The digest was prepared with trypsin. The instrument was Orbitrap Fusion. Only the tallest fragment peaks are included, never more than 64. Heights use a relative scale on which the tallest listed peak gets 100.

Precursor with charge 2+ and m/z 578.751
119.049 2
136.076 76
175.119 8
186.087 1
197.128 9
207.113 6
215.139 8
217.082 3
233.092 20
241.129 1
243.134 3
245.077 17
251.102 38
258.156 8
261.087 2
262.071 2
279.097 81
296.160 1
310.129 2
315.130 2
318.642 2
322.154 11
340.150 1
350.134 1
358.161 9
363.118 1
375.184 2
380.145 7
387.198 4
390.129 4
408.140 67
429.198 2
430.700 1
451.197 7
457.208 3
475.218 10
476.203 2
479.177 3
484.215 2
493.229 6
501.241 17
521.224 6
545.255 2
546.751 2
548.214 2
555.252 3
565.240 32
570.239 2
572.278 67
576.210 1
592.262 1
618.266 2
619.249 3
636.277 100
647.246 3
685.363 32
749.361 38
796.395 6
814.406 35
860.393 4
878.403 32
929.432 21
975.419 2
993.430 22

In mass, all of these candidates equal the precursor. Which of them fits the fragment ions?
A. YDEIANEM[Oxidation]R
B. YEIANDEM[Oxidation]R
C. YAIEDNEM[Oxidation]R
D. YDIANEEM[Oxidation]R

It's A: YDEIANEM[Oxidation]R.

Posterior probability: 99%
Annotated peaks:
- y1, 175.119
- y2, 322.154
- y3, 451.197
- y4, 565.240
- y5, 636.277
- y5++, 318.642
- y6, 749.361
- y6++, 375.184
- y7, 878.403
- y8, 993.430
- b2, 279.097
- b3, 408.140
- b4, 521.224
- b5, 592.262
- y2-CH4SO, 258.156
- y3-CH4SO, 387.198
- y4-CH4SO, 501.241
- y4-NH3, 548.214
- y5-CH4SO, 572.278
- y5-H2O, 618.266
- y5-NH3, 619.249
- y5-NH3++, 310.129
- y6-CH4SO, 685.363
- y7-CH4SO, 814.406
- y7-H2O, 860.393
- y7-H2O++, 430.700
- y8-CH4SO, 929.432
- y8-H2O, 975.419
- b2-H2O, 261.087
- b3-H2O, 390.129
- a2, 251.102
- a3, 380.145
- a4, 493.229
- parent-CH4SO++, 546.751
- parent-NH3++, 570.239
- AN internal, 186.087
- EI-CO internal, 215.139
- DE-CO internal, 217.082
- EI internal, 243.134
- DE internal, 245.077
- ANE internal, 315.130
- DEI-H2O internal, 340.150
- DEI internal, 358.161
- DEIA internal, 429.198
- imm Y, 136.076